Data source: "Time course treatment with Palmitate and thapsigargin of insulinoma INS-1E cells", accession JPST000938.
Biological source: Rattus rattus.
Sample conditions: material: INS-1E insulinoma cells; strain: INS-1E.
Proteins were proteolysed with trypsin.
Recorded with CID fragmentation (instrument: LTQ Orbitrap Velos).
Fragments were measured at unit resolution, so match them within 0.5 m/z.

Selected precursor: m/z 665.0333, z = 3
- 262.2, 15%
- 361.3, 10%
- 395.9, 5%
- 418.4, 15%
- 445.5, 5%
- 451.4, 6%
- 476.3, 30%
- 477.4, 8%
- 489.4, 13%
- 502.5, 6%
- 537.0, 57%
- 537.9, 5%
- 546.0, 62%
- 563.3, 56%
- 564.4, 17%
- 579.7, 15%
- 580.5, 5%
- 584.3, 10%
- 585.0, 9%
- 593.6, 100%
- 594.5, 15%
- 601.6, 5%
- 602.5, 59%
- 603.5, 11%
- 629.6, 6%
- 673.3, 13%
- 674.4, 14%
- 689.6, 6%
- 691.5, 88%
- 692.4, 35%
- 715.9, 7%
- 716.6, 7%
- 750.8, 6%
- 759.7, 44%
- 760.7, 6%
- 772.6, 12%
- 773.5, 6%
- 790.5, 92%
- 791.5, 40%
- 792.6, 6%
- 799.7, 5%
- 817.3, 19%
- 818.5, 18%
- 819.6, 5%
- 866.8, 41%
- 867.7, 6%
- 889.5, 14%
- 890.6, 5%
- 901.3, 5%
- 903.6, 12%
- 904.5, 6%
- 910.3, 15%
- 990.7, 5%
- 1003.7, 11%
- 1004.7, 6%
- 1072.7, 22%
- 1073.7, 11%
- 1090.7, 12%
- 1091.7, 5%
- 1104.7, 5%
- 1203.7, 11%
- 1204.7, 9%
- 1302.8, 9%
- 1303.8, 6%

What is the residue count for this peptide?
It contains 16 residues.

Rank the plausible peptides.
{"[iTRAQ8plex]-LALSEANSLVQSDVSR": "very high"}

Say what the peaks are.
593.6	b9-H2O^2
790.5	y7
691.5	y6
546.0	b8^2
602.5	b3 or b9^2
537.0	b8-H2O^2
563.3	y5
759.7	b12^2
866.8	b14^2
791.5	y7 iso1
692.4	y6 iso1
476.3	y4
1072.7	b8-H2O
817.3	b13^2
818.5	b5
564.4	y5 iso1
910.3	b15^2
418.4	b1
262.2	y2
889.5	b6
674.4	y6-NH3
673.3	y6-H2O
489.4	b2
1090.7	b8
903.6	y8
772.6	y7-H2O
1203.7	b9
1073.7	b8-H2O iso1
1003.7	b7
361.3	y3
1302.8	b10
1204.7	b9 iso1
477.4	y4 iso1
715.9	b11^2
1004.7	b7 iso1
689.6	b4
904.5	y8 iso1
1303.8	b10 iso1
1091.7	b8 iso1
890.6	b6 iso1
395.9	y7^2
990.7	y9
901.3	b15-H2O^2
819.6	b5 iso1
1104.7	y10

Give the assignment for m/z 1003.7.
m/z 1003.7 is assigned as b7, that is, the first 7 residues (LALSEAN), charge 1+.